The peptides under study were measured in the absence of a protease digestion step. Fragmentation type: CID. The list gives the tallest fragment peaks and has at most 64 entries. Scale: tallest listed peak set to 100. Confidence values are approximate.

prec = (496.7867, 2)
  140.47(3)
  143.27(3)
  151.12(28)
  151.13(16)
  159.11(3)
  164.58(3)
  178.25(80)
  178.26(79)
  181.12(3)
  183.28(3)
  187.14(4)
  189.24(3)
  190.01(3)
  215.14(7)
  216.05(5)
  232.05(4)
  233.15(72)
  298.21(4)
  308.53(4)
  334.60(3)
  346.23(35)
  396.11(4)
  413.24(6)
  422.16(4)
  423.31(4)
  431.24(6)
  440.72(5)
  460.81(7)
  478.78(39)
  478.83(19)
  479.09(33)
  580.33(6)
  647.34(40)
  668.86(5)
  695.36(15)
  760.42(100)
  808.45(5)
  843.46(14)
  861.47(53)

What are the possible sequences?
ALLDSFITI
Match confidence: very high, 99%

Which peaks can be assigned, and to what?
233.15 is y2 | 346.23 is y3 | 580.33 is y5 | 695.36 is y6 | 808.45 is y7 | 298.21 is b3 | 413.24 is b4 | 647.34 is b6 | 760.42 is b7 | 861.47 is b8 | 215.14 is y2-18 | 843.46 is b8-18

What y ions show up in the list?
y2, y3, y5, y6 and y7.